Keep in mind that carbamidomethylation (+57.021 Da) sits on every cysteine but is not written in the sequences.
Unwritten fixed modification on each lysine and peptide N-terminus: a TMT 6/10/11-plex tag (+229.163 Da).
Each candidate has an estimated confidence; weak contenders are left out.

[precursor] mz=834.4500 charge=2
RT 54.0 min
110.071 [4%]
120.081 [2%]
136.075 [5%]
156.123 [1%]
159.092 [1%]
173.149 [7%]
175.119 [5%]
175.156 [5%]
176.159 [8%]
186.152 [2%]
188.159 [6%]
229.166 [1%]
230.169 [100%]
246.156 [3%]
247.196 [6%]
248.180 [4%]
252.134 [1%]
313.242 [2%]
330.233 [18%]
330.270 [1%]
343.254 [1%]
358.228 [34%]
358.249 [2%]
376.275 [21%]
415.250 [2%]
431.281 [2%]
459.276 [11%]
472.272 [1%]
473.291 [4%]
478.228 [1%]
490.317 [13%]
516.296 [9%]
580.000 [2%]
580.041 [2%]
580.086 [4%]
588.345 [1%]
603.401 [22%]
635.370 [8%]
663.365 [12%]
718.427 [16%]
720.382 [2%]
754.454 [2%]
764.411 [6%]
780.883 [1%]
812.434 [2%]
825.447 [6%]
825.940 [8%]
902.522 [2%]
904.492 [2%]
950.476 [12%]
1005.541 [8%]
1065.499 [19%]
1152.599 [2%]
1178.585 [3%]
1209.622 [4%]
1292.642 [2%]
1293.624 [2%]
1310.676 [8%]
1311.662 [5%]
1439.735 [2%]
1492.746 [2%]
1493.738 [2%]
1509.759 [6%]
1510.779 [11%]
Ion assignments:
376.275  y1
490.317  y2
603.401  y3
718.427  y4
904.492  y6
1005.541  y7
1152.599  y8
1209.622  y9
1310.676  y10
358.228  b1
459.276  b2
516.296  b3
663.365  b4
764.411  b5
950.476  b7
1065.499  b8
1178.585  b9
473.291  y2-NH3
330.233  a1
431.281  a2
635.370  a4
825.447  precursor-H2O++
825.940  precursor-NH3++
120.081  immonium F
230.169  whole tag
Possible sequences:
1) QTGFTADDINK: confident
Mods: only the fixed ones; Elemental formula: C67[13C]8H120N16[15N]2O24; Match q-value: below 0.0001; Source protein: Heat shock 70 kDa protein 14 (Hspa14, Q99M31); Observed mass: 1666.885 Da; Residues whose order the peaks leave open: A6-D7

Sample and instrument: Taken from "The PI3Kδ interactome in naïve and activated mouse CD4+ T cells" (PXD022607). Organism: Mus musculus. The sample: material: CD4+ T cell blasts; extract: streptavidin affinity purification; mixed: p110δ-AviTag vs control pull-down, unstimulated vs TCR-stimulated. Protein cleavage by trypsin. Spectra from Q Exactive Plus, fragmentation method HCD.